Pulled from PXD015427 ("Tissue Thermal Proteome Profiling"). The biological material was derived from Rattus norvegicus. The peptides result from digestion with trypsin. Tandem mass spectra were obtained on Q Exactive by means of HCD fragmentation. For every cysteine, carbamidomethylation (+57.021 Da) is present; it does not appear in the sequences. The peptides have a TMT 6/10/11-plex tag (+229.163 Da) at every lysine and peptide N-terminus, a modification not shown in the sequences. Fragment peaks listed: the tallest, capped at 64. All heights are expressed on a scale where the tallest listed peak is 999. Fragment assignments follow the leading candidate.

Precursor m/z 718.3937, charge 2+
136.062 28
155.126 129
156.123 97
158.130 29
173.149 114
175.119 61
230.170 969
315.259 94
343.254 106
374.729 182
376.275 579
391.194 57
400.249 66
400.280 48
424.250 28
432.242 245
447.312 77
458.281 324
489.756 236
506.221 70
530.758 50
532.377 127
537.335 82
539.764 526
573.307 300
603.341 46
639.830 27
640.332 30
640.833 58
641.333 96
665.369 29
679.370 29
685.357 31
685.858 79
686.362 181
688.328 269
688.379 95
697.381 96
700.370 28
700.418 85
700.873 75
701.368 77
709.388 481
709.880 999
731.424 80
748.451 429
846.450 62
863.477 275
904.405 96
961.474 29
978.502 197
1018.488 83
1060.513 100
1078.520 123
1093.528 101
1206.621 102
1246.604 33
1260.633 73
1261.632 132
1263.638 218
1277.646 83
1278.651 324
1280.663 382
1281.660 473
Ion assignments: 376.275 (y1 +K), 532.377 (y2 +R), 748.451 (y4 +SE), 374.729 (y4++), 863.477 (y5 +D), 432.242 (y5++), 978.502 (y6 +D), 489.756 (y6++), 1093.528 (y7 +D), 343.254 (b1 +L), 458.281 (b2 +D), 573.307 (b3 +D), 688.328 (b4 +D), 904.405 (b6 +SE), 1060.513 (b7 +R), 530.758 (b7++), 731.424 (y4-NH3), 846.450 (y5-NH3), 961.474 (y6-NH3), 315.259 (a1), 709.388 (parent-H2O++), 709.880 (parent-NH3++), 230.170 (cleaved tag)
Sequences that fit:
1) LDDDSERK: near certain
Calculated monoisotopic mass: 1434.7720 Da; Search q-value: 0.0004; From protein: Cullin-associated NEDD8-dissociated protein 1 (Cand1, P97536); Organism: Rattus norvegicus